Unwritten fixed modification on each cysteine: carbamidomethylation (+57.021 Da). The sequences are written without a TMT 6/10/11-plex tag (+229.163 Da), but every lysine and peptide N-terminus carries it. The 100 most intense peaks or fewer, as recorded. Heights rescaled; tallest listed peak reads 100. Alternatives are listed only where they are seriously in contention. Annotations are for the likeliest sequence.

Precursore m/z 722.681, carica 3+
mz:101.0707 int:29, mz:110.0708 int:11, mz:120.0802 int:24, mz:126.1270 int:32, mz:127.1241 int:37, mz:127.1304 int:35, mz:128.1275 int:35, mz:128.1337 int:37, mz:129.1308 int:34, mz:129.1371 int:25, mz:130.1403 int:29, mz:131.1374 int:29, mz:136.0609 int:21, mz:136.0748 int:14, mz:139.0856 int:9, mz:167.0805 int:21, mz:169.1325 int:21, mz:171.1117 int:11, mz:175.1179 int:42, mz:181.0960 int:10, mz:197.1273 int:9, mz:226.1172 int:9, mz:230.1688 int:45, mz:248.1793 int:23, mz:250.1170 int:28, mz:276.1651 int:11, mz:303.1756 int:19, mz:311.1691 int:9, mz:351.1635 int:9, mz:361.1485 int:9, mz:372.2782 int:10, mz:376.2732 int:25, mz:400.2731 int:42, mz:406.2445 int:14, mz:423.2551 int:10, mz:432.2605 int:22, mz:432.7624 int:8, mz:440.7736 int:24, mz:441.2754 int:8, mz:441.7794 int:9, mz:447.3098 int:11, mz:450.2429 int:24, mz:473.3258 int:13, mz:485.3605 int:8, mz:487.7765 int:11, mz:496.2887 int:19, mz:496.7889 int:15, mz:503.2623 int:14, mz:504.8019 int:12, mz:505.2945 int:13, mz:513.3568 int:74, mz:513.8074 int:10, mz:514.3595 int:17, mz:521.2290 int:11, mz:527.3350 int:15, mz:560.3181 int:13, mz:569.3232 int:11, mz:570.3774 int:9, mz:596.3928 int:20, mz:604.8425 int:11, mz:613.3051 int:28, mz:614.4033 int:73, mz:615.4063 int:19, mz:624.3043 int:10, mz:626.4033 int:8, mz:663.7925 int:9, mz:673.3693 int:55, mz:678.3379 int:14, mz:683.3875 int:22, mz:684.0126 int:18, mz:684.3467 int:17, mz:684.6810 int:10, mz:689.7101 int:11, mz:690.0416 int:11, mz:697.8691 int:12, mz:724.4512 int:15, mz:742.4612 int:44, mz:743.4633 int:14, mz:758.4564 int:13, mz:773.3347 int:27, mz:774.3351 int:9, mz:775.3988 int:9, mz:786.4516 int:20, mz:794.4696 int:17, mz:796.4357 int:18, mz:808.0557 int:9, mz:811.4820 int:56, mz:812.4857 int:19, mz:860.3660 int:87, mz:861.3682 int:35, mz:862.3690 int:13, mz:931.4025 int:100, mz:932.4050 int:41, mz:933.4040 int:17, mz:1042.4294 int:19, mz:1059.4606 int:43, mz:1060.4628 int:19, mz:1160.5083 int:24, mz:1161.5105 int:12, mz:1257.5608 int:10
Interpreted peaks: 931.40 [y7], 860.37 [y6], 513.36 [b3], 614.40 [b4], 811.48 [b6-98], 230.17 [whole tag], 742.46 [b5], 1059.46 [y8], 400.27 [b2], 175.12 [y1], 932.41 [y7+i], 128.13 [reporter ion], 127.12 [reporter ion], 127.13 [reporter ion], 128.13 [reporter ion], 861.37 [y6+i], 129.13 [reporter ion], 126.13 [reporter ion], 131.14 [reporter ion], 130.14 [reporter ion], 101.07 [imm. Q], 613.31 [y4], 773.33 [y5], 129.14 [reporter ion], 450.24 [y3], 120.08 [imm. F], 1160.51 [y9], 596.39 [b4-18], 303.18 [y2], 615.41 [b4+i], 1060.46 [y8+i], 1042.43 [y8-17], 812.49 [b6-98+i], 933.40 [y7+2i], 514.36 [b3+i], 724.45 [b5-18], 743.46 [b5+i], 136.07 [imm. Y], 862.37 [y6+2i], 1161.51 [y9+i], 521.23 [y8-18(2+)], 1257.56 [y10], 372.28 [a2], 663.79 [y11-98(2+)], 774.34 [y5+i], 485.36 [a3]
Shortlist:
- GLLTQS(+79.97)PTQASCYFQR | confident
Mods: phosphorylation on S6; Calculated monoisotopic mass: 2165.0179 Da; Bonds covered: 14 of 15; Source protein: Aryl hydrocarbon receptor (ahr2, Q9YGV3); Protein's organism: Danio rerio; Precursor neutral mass: 2165.021 Da; Order not shown by the fragments: G1-L2

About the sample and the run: The sample comes from Danio rerio. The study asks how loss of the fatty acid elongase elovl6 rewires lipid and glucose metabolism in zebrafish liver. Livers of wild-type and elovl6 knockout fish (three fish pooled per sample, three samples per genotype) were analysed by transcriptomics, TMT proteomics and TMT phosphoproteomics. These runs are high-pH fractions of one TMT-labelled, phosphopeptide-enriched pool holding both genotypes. The enzyme used for digestion was trypsin. Peptides were fragmented with HCD and the spectra were recorded on Q Exactive Plus.